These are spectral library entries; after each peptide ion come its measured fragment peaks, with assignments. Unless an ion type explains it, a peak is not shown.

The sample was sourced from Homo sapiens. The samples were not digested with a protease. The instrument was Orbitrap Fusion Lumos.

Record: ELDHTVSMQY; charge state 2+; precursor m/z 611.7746
101.071	165	imm Q
104.053	214	imm M
136.076	331	imm Y
182.082	720	y1
191.085	97	int. SM-CO
215.140	150	a2
219.081	77	int. SM
260.107	104	int. MQ
292.130	288	y2-H2O
293.114	430	y2-NH3
310.141	136	y2
424.155	72	y3-NH3
495.221	104	b4
578.259	137	b5-H2O
596.270	184	b5
677.328	372	b6-H2O
695.339	328	b6
764.360	999	b7-H2O
782.371	867	b7
885.417	143	a8
895.401	646	b8-H2O
913.412	433	b8
1023.460	168	b9-H2O
1041.472	337	b9
Confidence in the match: 99%

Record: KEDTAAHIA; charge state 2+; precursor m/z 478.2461
110.072	158	imm H
173.093	39	int. TA
203.140	52	y2
240.135	37	b2-H2O
251.151	18	int. HI
340.199	50	y3
469.243	23	parent-H2O++
583.322	25	y6
599.269	41	b6-NH3
616.296	239	b6
698.349	101	y7
725.359	120	a7
735.344	21	b7-H2O
736.331	146	b7-NH3
753.355	999	b7
809.383	23	y8-H2O
827.393	131	y8
838.444	66	a8
866.438	108	b8
955.487	563	parent
Confidence in the match: 99%